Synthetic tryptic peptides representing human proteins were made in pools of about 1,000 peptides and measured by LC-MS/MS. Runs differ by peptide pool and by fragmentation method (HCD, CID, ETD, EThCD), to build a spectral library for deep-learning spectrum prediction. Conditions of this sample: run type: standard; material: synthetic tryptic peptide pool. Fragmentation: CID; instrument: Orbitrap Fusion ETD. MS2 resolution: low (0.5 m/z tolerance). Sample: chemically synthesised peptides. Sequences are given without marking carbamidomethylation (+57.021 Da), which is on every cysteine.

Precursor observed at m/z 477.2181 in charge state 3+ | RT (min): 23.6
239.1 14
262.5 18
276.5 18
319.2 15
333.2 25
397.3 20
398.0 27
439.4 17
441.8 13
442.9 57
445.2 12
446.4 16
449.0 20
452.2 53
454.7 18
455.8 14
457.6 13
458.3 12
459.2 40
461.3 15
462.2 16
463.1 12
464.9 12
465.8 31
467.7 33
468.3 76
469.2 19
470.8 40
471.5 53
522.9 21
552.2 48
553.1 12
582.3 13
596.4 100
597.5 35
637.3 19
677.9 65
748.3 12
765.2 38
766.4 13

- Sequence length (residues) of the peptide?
  Length: 11 residues.

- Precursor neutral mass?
  1428.632 Da, calculated as (m/z − 1.00728) × 3.

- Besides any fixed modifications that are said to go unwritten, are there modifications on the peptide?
  No, none to report.

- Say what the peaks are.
  y2 239.1, y5 637.3, y5^2 319.2, y6 765.2, b4 552.2, b4^2 276.5, b5^2 333.2, b6^2 397.3, b7^2 454.7, b8^2 522.9, b9^2 596.4, b9^3 398.0, b10^2 677.9, b10^3 452.2, b7-H2O^2 445.2, precursor-H2O^3 471.5, b4 M+1 553.1, y6 M+1 766.4

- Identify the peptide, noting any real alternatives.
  {"HHNYLQNHFYG": 0.99}

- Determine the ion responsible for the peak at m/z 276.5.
  The ion at m/z 276.5 is b4^2, corresponding to the first 4 residues (HHNY), charge 2+.

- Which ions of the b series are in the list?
  b4, b5, b6, b7, b8, b9 and b10.

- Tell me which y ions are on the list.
  y2, y5 and y6.